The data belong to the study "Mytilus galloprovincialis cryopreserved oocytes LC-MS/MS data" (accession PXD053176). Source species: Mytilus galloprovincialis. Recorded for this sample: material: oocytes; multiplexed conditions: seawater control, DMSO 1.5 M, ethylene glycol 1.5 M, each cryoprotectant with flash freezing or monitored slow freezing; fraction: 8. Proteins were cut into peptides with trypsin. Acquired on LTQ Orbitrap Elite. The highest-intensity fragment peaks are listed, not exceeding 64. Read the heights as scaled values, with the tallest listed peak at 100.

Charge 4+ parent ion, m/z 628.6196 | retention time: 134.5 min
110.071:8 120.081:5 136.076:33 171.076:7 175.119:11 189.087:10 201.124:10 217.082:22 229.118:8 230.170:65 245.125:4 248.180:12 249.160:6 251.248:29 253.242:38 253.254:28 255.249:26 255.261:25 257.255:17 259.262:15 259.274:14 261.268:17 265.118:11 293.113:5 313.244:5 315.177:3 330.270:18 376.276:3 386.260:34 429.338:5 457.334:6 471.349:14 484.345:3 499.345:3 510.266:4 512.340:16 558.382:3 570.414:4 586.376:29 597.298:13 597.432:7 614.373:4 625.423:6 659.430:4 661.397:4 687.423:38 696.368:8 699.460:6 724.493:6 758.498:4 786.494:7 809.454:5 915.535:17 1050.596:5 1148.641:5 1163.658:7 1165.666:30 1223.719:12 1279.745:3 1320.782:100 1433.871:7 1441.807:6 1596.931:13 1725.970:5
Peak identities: 120.081 (imm F); 136.076 (imm Y); 175.119 (y1); 189.087 (a2); 217.082 (b2); 230.170 (intact tag); 245.125 (y2-17); 510.266 (y4); 512.340 (internal PGK(tmt)); 570.414 (internal IK(tmt)V); 586.376 (internal DIK(tmt)); 597.298 (y5); 625.423 (internal LPGK(tmt)); 659.430 (a4); 687.423 (b4); 696.368 (y6); 699.460 (internal IK(tmt)VE); 724.493 (internal PGK(tmt)IV); 758.498 (a5); 786.494 (b5); 809.454 (y7); 915.535 (b6); 1320.782 (y10); 1433.871 (y11); 1596.931 (y12); 1725.970 (y13)
Peptide call: TDIK(tmt)VEYLPGK(tmt)IVSFTSR 99%
Modifications: a TMT 6/10/11-plex tag on K4 and a TMT 6/10/11-plex tag on K11 | Calculated mass: 2510.4514 Da | Intensity explained: 49% | Bonds covered: 11 of 17 | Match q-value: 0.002 | Protein: VWFD domain-containing protein (MGAL_10B042482, A0A8B6HNU7) | Residues: 226-243